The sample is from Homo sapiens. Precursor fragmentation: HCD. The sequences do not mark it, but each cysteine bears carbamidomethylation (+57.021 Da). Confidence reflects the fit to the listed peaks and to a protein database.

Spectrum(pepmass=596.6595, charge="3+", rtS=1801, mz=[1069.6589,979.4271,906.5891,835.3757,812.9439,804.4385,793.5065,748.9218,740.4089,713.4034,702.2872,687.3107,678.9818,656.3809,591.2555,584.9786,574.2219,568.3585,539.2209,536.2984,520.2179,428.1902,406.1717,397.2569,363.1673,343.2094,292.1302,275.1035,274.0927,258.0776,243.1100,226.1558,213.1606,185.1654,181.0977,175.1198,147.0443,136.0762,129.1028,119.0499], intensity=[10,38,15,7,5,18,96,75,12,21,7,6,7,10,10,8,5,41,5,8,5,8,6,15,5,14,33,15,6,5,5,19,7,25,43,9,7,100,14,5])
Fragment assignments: y1 (175.12), y3 (343.21), y5 (568.36), y7 (793.51), y7 2+ (397.26), y8 (906.59), y9 (1069.66), y11 2+ (656.38), y12 2+ (713.40), y13 2+ (748.92), y14 2+ (812.94), b2 (292.13), b3 (363.17), b5 (591.26), y13-NH3 2+ (740.41), y14-NH3 2+ (804.44), b2-NH3 (275.10), b5-NH3 (574.22), b6-NH3 (702.29), int PK (226.16), int NQ (243.11), int NQY (406.17), int QANN (428.19), int NNQY (520.22), immonium Y (136.08)
Assignment: YQANNQYIPKPKPAR
Assignment confidence: almost certain, 99%
Molecular formula: C81H126N24O22
Monoisotopic mass: 1786.9479 Da
Matched intensity: 75%
Neutral mass: 1786.957 Da